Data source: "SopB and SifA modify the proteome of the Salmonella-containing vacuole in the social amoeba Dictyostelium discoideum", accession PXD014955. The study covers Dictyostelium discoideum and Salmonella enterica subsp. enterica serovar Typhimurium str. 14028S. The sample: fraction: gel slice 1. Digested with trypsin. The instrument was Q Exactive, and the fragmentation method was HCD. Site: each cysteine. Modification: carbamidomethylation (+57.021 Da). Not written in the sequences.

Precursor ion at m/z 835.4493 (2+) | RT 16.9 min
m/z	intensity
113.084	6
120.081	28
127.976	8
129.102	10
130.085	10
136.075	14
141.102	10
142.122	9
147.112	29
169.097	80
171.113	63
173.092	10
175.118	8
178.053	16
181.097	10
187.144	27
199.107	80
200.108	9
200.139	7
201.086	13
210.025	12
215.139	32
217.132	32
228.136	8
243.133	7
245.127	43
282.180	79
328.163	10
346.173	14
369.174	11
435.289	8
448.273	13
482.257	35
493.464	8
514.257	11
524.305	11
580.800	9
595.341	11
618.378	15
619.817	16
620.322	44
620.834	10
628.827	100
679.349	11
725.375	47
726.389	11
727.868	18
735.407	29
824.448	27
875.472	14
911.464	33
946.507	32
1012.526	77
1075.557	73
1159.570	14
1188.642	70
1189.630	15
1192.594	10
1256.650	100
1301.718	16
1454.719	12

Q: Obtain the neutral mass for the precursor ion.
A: 1668.884 Da, i.e. (m/z − 1.00728) × 2.

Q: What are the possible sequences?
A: AEPAIIEAQEAVSTIK - 0.90

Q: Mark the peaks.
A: 129.102 = y1-H2O | 130.085 = y1-NH3 | 147.112 = y1 | 173.092 = a2 | 201.086 = b2 | 282.180 = internal PAI | 369.174 = b4 | 448.273 = y4 | 482.257 = b5 | 524.305 = internal PAIIE | 595.341 = b6 | 618.378 = y6 | 735.407 = y14(2+) | 875.472 = y8 | 946.507 = y9 | 1075.557 = y10 | 1188.642 = y11 | 1301.718 = y12

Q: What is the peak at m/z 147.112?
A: m/z 147.112 is due to y1, that is, the last residue (K), charge 1+.

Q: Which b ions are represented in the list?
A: b2, b4, b5 and b6.

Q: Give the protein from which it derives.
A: Dynein heavy chain, cytoplasmic (dhcA, P34036, Dictyostelium discoideum), residues 3369 to 3384.

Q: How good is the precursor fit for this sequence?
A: Since the calculated m/z is 835.4540, the error works out to -5.6 ppm.